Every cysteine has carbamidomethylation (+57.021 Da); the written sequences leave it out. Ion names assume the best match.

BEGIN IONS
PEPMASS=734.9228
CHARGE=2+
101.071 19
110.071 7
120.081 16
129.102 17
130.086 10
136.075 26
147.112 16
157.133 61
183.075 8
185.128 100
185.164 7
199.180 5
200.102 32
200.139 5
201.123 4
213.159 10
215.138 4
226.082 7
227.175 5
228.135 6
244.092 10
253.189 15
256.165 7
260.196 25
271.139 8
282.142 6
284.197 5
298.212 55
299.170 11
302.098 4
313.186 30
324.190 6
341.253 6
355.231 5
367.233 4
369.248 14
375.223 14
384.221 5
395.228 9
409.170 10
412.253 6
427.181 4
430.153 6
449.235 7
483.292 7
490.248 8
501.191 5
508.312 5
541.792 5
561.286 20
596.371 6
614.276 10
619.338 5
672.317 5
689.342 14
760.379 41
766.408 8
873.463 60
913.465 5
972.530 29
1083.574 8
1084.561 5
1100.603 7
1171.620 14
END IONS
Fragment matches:
| m/z | ion |
|---|---|
| 147.112 | y1 +K |
| 260.196 | y2 +I |
| 375.223 | y3 +D |
| 490.248 | y4 +D |
| 561.286 | y5 +A |
| 689.342 | y6 +Q |
| 760.379 | y7 +A |
| 873.463 | y8 +L |
| 972.530 | y9 +V |
| 1171.620 | y11 +AQ |
| 185.128 | b2 +AL |
| 298.212 | b3 +L |
| 369.248 | b4 +A |
| 596.371 | b6 +QV |
| 129.102 | y1-18 |
| 130.086 | y1-17 |
| 672.317 | y6-17 |
| 541.792 | y10-18^2 |
| 157.133 | a2 |
| 341.253 | a4 |
| 185.164 | internal VL-28 |
| 199.180 | internal LL-28 |
| 200.102 | internal AQ |
| 200.139 | internal QV-28 |
| 213.159 | internal VL |
| 227.175 | internal LL |
| 228.135 | internal QV |
| 271.139 | internal AQA |
| 284.197 | internal VLA |
| 299.170 | internal AQV |
| 302.098 | internal ADD |
| 313.186 | internal LAQ |
| 384.221 | internal LAQA |
| 412.253 | internal LAQV |
| 430.153 | internal QADD |
| 101.071 | imm Q |
Proposed sequence: ALLAQVLAQADDIK
Probability: 99%
Error: +0.9 ppm; Matched intensity: 76%; Residues the ladder does not order: A1-L2

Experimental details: Digested with trypsin. Tandem mass spectra were obtained on Q Exactive. Where isotope peaks gave a fragment's charge, it was converted to its singly charged m/z.